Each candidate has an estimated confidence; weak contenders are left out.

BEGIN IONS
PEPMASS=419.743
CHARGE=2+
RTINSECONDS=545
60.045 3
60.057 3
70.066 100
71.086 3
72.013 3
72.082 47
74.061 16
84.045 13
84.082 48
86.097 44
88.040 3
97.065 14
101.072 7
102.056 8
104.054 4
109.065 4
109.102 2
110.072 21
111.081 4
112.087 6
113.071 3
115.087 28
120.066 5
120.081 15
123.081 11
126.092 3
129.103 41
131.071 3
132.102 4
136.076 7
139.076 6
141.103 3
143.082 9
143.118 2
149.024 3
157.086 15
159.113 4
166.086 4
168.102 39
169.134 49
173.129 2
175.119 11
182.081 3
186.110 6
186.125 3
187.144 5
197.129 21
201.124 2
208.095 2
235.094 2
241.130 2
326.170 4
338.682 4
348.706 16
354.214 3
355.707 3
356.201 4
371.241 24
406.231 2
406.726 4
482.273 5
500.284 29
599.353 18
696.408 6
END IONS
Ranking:
1) AAPVEPVR - 0.99
Chemical formula: C37H63N11O11; Explained intensity: 41%; Backbone bonds with an ion: 5 of 7; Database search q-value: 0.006; Protein: Uncharacterized protein (NITMOv2_0186, A0A0K2G6M7); Neutral mass: 837.471 Da; Order not shown by the fragments: P6-V7
Interpreted peaks: 175.119 [y(1)+], 371.241 [y(3)+], 500.284 [y(4)+], 599.353 [y(5)+], 696.408 [y(6)+], 348.706 [y(6)++], 143.082 [b(2)+], 354.214 [y(3)-NH3+], 482.273 [y(4)-H2O+], 115.087 [a(2)+], 326.170 [internal PVE], 70.066 [imm(P)], 72.082 [imm(V)], 84.045 [imm(E-H2O)], 102.056 [imm(E)], 112.087 [imm(R-NH3)]

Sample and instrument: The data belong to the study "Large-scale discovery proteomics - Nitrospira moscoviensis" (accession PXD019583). Sample origin: Nitrospira moscoviensis. The sample: strain: M-1; genome: NZ_CP011801.1; material: cells; medium: NOB mineral salts medium with nitrite; setting: membrane bioreactor, steady state; extract: membrane protein fraction (DDM solubilised). Proteins were subjected to digestion with chymotrypsin. The mass spectrometer was Q Exactive.